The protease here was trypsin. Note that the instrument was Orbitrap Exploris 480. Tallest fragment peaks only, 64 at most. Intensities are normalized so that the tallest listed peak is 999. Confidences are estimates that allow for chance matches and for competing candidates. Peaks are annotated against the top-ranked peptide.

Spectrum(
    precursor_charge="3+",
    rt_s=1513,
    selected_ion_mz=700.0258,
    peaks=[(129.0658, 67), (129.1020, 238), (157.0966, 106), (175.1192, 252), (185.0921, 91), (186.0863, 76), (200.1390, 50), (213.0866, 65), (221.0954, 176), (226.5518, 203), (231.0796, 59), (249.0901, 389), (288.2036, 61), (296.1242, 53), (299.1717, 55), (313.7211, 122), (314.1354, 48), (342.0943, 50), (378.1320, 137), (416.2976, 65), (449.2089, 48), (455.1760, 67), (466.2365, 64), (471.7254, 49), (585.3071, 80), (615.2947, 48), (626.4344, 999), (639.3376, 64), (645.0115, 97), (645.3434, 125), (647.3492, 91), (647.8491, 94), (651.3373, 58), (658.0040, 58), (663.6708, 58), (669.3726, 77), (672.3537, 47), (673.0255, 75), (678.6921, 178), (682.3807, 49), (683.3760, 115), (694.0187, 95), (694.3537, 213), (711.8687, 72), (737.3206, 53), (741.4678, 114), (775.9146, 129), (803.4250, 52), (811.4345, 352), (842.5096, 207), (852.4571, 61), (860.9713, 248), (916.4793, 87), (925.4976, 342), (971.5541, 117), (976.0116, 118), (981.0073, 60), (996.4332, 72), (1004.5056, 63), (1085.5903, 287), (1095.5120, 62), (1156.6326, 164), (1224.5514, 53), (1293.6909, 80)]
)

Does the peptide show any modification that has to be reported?
Yes, modified as follows: oxidation on M1.

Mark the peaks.
mz,ion
175.1192,y1
288.2036,y2
416.2976,y3
626.4344,y5
313.7211,y5(2+)
741.4678,y6
842.5096,y7
971.5541,y8
1085.5903,y9
1156.6326,y10
1293.6909,y11
647.3492,y11(2+)
711.8687,y12(2+)
775.9146,y13(2+)
811.4345,y14(2+)
860.9713,y15(2+)
925.4976,y16(2+)
976.0116,y17(2+)
249.0901,b2
378.1320,b3
471.7254,b8(2+)
200.1390,y3-NH3(2+)
852.4571,y15-NH3(2+)
916.4793,y16-H2O(2+)
185.0921,b2-CH4SO
231.0796,b2-H2O
314.1354,b3-CH4SO
221.0954,a2
678.6921,precursor-CH4SO(3+)
694.0187,precursor-H2O(3+)
694.3537,precursor-NH3(3+)
186.0863,internal AN
213.0866,internal DP
647.8491,y11(2+) 13C

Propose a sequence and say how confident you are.
M(ox)TEVAKEHANETDPLKIR
Certainty: 99%

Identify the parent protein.
Glycoside hydrolase (Ferpe_1204, H9UCP9), residues 431 to 448.